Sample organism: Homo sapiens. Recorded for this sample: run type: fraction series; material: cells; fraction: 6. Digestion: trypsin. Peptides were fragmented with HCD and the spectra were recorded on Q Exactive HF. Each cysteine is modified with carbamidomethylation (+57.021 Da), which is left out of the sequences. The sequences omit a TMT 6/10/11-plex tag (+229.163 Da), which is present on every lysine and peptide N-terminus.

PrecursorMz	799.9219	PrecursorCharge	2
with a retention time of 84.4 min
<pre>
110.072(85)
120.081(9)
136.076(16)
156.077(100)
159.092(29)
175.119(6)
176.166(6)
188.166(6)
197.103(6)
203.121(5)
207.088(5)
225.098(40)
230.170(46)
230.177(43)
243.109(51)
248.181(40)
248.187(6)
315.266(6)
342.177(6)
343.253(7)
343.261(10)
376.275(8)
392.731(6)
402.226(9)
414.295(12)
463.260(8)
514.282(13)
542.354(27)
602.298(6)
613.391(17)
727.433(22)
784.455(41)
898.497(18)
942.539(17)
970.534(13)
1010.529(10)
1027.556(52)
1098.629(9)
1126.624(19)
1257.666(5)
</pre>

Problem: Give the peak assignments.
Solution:
m/z 110.072: imm H
m/z 156.077: y1
m/z 159.092: imm W
m/z 225.098: y2-H2O
m/z 230.170: cleaved tag
m/z 243.109: y2
m/z 342.177: y3
m/z 343.253: b1
m/z 414.295: b2
m/z 542.354: b3
m/z 613.391: b4
m/z 727.433: b5
m/z 784.455: b6
m/z 942.539: a7
m/z 970.534: b7
m/z 1010.529: b8-NH3
m/z 1027.556: b8
m/z 1098.629: a9
m/z 1126.624: b9
m/z 1257.666: b10

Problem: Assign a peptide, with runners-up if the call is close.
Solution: LAQANGWGVMVSH
Conf.: 99%

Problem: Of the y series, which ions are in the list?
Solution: y1, y2 and y3.

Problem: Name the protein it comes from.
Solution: Alpha-enolase (ENO1, P06733), residues 359 to 371.